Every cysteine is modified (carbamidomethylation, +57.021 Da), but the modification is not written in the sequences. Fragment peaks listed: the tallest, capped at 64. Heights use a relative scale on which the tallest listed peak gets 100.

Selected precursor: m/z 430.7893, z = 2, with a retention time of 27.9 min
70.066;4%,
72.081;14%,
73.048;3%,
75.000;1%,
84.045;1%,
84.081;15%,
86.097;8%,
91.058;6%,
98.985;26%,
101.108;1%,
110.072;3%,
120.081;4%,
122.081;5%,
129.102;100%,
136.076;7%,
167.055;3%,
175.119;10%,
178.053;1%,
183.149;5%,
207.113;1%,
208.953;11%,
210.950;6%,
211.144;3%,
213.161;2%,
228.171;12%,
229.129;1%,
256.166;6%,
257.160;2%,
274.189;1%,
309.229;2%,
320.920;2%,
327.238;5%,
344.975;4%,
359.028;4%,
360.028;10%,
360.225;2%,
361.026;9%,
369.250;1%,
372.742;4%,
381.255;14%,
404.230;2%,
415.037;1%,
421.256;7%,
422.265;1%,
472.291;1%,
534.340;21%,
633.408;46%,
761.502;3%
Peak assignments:
- immonium V, 72.081
- immonium K-NH3, 84.081
- immonium L/I, 86.097
- immonium K, 101.108
- immonium F, 120.081
- y1, 175.119
- b2-NH3, 211.144
- b2, 228.171
- y2-NH3, 257.160
- y2, 274.189
- b3-H2O, 309.229
- b3, 327.238
- int VLF, 360.225
- y6-NH3^2, 372.742
- y6^2, 381.255
- y3-NH3, 404.230
- y3, 421.256
- y4, 534.340
- y5, 633.408
- y6, 761.502
Leading candidate: VKVLFVR
Estimated probability: 99%
Elemental formula: C42H73N11O8 | Monoisotopic mass: 859.5644 Da | Precursor error: -0.4 ppm | Share of listed intensity explained: 44% | Bonds covered: 6 of 6 | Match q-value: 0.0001 | Residues whose order the peaks leave open: none

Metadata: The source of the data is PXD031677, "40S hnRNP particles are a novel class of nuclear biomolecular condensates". The sample originates from Homo sapiens. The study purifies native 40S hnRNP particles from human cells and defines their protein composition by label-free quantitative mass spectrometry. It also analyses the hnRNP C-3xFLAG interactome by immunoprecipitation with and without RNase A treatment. Digestion was done with trypsin.